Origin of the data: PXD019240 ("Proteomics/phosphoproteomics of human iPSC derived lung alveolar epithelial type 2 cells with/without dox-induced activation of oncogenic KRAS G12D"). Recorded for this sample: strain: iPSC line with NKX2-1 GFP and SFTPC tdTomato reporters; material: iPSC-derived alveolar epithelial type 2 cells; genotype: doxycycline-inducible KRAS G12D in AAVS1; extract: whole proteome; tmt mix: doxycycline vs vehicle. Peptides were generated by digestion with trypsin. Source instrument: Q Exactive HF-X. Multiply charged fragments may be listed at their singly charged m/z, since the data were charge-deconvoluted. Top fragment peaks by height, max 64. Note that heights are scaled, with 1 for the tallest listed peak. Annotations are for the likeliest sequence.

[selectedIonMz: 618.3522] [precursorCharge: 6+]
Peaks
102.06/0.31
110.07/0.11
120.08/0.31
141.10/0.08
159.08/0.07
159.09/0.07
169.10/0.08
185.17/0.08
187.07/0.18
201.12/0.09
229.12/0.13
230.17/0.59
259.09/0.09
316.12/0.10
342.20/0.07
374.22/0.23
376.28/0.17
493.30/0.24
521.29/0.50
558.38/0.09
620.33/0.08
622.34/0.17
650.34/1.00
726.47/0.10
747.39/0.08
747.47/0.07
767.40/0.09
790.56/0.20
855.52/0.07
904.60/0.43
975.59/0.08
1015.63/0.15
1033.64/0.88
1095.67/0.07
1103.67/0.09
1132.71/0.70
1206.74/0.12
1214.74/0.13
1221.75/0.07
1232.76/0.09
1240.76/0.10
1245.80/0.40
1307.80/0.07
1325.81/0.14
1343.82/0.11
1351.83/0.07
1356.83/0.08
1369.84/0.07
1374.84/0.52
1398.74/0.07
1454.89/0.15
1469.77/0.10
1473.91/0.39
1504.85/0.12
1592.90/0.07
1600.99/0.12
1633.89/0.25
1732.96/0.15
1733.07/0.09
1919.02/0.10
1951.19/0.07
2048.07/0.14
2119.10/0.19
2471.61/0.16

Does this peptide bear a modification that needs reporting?
Yes. Modification entry: a TMT 6/10/11-plex tag on the N-terminus, a TMT 6/10/11-plex tag on K9, a TMT 6/10/11-plex tag on K25 and a TMT 6/10/11-plex tag on K26.

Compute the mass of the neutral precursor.
Computed: 3704.070 Da. Method: (m/z − 1.00728) × 6.

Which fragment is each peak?
y1 +K[TMT6plex] 376.28
y3 +GK[TMT6plex] 790.56
y4 +N 904.60
y5 +E 1033.64
y6 +V 1132.71
y7 +L 1245.80
y8 +E 1374.84
y9 +V 1473.91
y23^2+ 1592.90
b2 +[TMT6plex]-SG 374.22
b3 +F 521.29
b4 +E 650.34
b5 +P 747.39
b10 1504.85
b11 +E 1633.89
b12 +V 1732.96
b14 +GE 1919.02
b15 +E 2048.07
b16 +A 2119.10
y5-H2O 1015.63
y8-H2O 1356.83
a3 493.30
a4 622.34
internal-PA-CO 141.10
internal-AS 159.08
internal-PA 169.10
internal-GE 187.07
internal-SL 201.12
internal-EV 229.12
internal-EE 259.09
internal-GEE 316.12
internal-IVE 342.20
internal-SLK[TMT6plex] 558.38
internal-PASLK[TMT6plex] 726.47
internal-PASLK[TMT6plex]E 855.52
imm. E 102.06
imm. F 120.08
cleaved tag 230.17

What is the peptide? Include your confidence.
1. [TMT6plex]-SGFEPASLK[TMT6plex]EEVGEEAIVELVENGK[TMT6plex]K[TMT6plex] (secure, 99%)

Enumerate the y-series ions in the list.
y1, y3, y4, y5, y6, y7, y8, y9 and y23.

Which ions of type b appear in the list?
b2, b3, b4, b5, b10, b11, b12, b14, b15 and b16.